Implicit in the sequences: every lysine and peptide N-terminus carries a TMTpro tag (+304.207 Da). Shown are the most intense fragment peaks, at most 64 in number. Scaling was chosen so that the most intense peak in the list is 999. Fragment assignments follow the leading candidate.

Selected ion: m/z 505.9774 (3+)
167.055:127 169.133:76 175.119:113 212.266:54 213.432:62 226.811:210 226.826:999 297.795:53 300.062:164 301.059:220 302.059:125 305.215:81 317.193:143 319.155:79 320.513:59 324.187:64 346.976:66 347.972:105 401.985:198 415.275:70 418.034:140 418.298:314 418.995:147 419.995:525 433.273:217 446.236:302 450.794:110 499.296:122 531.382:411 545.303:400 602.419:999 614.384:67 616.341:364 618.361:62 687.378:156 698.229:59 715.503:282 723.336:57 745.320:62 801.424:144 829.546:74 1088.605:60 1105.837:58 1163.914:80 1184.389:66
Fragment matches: 175.119 -> y1, 305.215 -> intact tag, 317.193 -> y3, 418.298 -> b1, 446.236 -> y4, 531.382 -> b2, 545.303 -> y5, 602.419 -> b3, 616.341 -> y6, 687.378 -> y7, 715.503 -> b4, 801.424 -> y8, 829.546 -> b5
ID: LLALNAAVEAAR (confidence 85%) / ILALNAAVEAAR (confidence 10%)
Mods: only the fixed ones | Formula: C61[13C]7H119N17[15N]2O19 | Calculated mass: 1514.9105 Da | Mass error: -0.1 ppm | Observed mass: 1514.910 Da | Peptide ends: one end was not made by the enzyme

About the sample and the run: The proteins were cleaved with trypsin. The spectra were recorded on Orbitrap Fusion Lumos.